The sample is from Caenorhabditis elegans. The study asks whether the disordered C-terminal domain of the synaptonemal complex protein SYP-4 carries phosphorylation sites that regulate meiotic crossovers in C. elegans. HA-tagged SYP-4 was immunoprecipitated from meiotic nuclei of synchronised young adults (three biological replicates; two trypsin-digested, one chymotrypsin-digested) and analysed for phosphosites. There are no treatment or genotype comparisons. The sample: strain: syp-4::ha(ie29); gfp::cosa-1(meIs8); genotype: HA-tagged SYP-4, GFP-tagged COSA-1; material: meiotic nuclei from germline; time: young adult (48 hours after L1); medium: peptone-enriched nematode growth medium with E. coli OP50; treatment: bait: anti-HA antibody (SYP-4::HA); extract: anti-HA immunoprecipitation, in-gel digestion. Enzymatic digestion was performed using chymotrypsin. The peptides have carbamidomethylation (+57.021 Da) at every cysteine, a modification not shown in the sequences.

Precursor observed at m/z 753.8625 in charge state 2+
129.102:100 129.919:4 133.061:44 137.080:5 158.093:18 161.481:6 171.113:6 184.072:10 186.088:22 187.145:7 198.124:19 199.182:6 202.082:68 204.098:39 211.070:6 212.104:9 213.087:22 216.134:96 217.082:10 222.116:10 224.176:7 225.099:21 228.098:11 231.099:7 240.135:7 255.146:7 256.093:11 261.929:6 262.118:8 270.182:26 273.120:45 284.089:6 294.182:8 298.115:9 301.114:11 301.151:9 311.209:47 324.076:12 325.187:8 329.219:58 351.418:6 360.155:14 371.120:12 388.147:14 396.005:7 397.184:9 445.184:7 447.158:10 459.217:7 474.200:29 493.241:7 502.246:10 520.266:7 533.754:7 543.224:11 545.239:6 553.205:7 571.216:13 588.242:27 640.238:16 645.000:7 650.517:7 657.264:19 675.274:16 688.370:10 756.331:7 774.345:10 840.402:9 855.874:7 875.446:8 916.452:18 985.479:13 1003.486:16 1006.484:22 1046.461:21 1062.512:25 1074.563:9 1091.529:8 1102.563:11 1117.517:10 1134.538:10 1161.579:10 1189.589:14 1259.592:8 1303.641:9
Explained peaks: y1+ +N (133.06); y2+ +A (204.10); b2+ +SK (216.13); b3+ +L (329.22); b6+ +PDF (688.37); b8+ +NN (916.45); b9+ +S (1003.49); b9++ (502.25); b10+ +V (1102.56); b11+ +S (1189.59); b12+ +N (1303.64); y2-H2O+ (186.09); y3-NH3+ (301.11); y4-NH3+ (388.15); b2-H2O+ (198.12); b3-H2O+ (311.21); b9-H2O+ (985.48); b9-H2O++ (493.24); a10+ (1074.56); int(SNA) (273.12); int(NSV) (301.15); int(PDF) (360.16); int(PDFN) (474.20); int(PDFNN) (588.24); int(PDFNNS) (675.27)
Best match: SKLPDFNNSVSNAN (99%)
PTMs: none
Calculated mass: 1505.7110 Da
Precursor mass error: -0.4 ppm
Matched intensity: 45%
Bonds covered: 9 of 13
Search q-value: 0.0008
Protein match: Transcription initiation factor IIE subunit beta (gtf-2e2, G5EG47)
Position in protein: 56-69
Taxon: Caenorhabditis elegans
Neutral mass: 1505.710 Da
Termini: one end was not made by the enzyme
Order taken from the database: S1-K2, P4-F6